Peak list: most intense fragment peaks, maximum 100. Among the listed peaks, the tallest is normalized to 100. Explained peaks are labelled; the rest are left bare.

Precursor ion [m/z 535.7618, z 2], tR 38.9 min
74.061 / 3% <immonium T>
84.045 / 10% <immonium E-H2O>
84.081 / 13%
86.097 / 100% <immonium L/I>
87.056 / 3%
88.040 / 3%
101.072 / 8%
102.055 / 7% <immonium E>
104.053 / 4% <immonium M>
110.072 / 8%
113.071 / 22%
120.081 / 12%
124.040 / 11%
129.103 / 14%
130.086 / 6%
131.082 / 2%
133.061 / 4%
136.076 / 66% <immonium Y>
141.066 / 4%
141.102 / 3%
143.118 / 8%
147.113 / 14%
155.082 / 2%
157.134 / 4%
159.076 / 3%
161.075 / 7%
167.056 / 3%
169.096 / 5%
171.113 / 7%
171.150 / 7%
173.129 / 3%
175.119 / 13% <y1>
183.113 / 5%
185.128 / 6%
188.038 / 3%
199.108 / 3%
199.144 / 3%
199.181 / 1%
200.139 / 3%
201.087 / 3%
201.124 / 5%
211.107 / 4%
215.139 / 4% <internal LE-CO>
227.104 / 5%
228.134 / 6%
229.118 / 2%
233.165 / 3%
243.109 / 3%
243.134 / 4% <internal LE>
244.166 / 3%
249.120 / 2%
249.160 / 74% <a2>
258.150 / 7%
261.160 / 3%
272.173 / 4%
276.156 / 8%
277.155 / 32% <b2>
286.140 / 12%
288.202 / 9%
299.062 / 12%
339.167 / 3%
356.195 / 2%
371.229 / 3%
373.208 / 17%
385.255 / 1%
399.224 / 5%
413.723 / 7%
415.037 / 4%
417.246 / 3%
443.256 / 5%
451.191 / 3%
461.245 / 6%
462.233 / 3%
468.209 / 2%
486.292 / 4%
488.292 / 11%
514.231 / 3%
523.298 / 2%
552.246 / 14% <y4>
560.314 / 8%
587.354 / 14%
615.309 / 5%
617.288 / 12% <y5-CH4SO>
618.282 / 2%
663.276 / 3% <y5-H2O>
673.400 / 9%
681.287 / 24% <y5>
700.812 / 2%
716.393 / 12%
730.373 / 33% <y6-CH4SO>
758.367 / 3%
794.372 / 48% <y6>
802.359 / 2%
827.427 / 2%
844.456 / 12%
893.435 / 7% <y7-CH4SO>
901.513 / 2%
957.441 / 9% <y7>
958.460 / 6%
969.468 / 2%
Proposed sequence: LYLETM(+15.99)ER 60% / LYIETM(+15.99)ER 35%

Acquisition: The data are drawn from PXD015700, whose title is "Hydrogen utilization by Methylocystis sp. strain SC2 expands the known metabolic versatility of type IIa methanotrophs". The sample was sourced from Methylocystis hydrogenophila. Proteins were cut into peptides with trypsin. The data come from Q Exactive.